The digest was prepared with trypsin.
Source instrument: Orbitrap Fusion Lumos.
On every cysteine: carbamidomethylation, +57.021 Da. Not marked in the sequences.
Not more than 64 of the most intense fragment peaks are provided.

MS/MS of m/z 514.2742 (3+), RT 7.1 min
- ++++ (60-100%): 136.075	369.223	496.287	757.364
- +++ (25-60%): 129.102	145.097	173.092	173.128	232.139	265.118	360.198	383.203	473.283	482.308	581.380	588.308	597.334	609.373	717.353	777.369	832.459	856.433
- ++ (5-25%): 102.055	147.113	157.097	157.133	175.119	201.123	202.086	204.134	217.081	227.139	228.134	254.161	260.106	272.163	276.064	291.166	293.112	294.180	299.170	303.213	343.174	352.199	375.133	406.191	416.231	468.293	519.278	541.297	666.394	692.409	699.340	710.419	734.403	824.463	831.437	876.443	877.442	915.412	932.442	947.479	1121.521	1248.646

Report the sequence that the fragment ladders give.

Precursor at m/z 514.2742 and 3+, hence neutral mass 1539.801 Da.

y ions: C-terminus first, starting mass water plus a proton (19.018):
y1 175.119: +156.101 = R
y2 232.139: +57.020 = G
y3 360.198: +128.059 = Q
y4 473.283: +113.085 = L/I
y5 588.308: +115.025 = D
y6 717.353: +129.045 = E
y8 932.442: +215.089 = maybe N + T, or Q + S; order not shown
The gap from the last y ion to the whole peptide (MH+) is 608.37, which corresponds to a gap that this step does not resolve

b series from the N-terminal end, starting value H+ (1.007):
b2 254.161: +253.154 = maybe P + R; order not shown
b3 383.203: +129.042 = E
b4 496.287: +113.084 = L/I
b5 609.373: +113.086 = L/I
b6 710.419: +101.046 = T
b7 824.463: +114.044 = N

Result: [253.154 Da]ELLTNEDLQGR, incomplete where a mass is shown. Any L could be I.

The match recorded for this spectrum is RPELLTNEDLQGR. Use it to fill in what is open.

253.154: RP, 253.154 by calculation
Calculated mass 1539.801 Da; observed 1539.801 Da.

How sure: 0.99
Peak labels: 175.119 [y1]; 232.139 [y2]; 360.198 [y3]; 473.283 [y4]; 588.308 [y5]; 717.353 [y6]; 932.442 [y8]; 254.161 [b2]; 383.203 [b3]; 496.287 [b4]; 609.373 [b5]; 710.419 [b6]; 824.463 [b7]; 343.174 [y3-17]; 699.340 [y6-18]; 915.412 [y8-17]; 692.409 [b6-18]; 468.293 [a4]; 581.380 [a5]; 299.170 [internal LQG]; 102.055 [imm E]